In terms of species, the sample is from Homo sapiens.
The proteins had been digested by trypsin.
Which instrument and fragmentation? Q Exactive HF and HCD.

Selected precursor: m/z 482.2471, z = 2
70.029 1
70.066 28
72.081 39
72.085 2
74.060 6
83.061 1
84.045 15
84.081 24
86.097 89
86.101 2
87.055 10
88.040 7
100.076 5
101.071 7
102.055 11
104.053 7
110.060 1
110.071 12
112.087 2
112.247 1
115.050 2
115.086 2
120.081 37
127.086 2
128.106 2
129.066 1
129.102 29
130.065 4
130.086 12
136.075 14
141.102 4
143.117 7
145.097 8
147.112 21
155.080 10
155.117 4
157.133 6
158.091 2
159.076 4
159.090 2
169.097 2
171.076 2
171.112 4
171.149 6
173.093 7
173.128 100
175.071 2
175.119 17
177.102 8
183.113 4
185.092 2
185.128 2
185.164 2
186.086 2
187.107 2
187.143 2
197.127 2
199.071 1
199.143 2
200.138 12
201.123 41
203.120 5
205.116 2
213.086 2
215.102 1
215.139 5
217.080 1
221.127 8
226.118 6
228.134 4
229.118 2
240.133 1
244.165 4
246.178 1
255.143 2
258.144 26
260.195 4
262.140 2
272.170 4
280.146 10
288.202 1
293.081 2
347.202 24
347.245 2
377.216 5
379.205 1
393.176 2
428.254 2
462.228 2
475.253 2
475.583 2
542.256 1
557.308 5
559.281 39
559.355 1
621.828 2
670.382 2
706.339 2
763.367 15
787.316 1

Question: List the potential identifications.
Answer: SLGFPDATR [99%]

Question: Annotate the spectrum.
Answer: immonium P (70.066), immonium T (74.060), immonium L/I (86.097), immonium D (88.040), immonium R-NH3 (112.087), immonium F (120.081), int. LG-CO (143.117), int. AT-CO (145.097), int. AT-H2O (155.080), y1-NH3 (158.091), int. LG (171.112), int. AT (173.093), a2 (173.128), y1 (175.119), b2-H2O (183.113), int. PD-CO (185.092), b2 (201.123), int. PD (213.086), b3-H2O (240.133), b3 (258.144), y5^2 (280.146), y3 (347.202), y4 (462.228), y5-NH3 (542.256), y5 (559.281), y7 (763.367)